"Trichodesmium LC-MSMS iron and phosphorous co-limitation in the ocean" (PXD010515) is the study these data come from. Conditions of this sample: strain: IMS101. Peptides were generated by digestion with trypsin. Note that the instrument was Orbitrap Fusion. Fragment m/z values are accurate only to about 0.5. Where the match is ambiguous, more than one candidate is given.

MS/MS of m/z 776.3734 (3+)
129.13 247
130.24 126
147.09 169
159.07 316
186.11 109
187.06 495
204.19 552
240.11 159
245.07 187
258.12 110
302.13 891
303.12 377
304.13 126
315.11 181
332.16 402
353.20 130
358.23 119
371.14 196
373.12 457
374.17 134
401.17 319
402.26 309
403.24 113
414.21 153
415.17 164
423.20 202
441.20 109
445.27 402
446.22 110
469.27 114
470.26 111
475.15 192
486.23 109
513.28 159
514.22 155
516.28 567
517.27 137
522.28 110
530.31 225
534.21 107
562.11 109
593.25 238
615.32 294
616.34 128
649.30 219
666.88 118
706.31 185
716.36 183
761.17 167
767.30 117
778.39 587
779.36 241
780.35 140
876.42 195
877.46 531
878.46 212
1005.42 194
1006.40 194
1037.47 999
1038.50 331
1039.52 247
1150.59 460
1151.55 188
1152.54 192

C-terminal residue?
Lysine, K.

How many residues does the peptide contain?
The peptide has 20 residues.

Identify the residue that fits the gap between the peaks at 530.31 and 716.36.
Taking the difference yields 186.05, in agreement with tryptophan (W), residue mass 186.08.

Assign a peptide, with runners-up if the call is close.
{"EKLPM(+15.99)IGFSSSEEC(+57.02)WQVVGK": "very high"}

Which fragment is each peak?
129.13 -> y_1-H2O, 147.09 -> y_1, 159.07 -> imm W, 186.11 -> y_2-H2O or b_3^2+, 187.06 -> y_2-NH3, 204.19 -> y_2, 240.11 -> b_2-H2O, 258.12 -> b_2, 353.20 -> b_3-H2O, 371.14 -> b_3, 402.26 -> y_4, 403.24 -> y_4 isotope, 513.28 -> y_5-NH3, 530.31 -> y_5, 615.32 -> b_5, 616.34 -> b_5 isotope, 716.36 -> y_6, 876.42 -> y_7, 1005.42 -> y_8

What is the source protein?
DUF2996 domain-containing protein (Tery_1808, Q114K9), residues 64 to 83.

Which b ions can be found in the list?
b2, b3 and b5.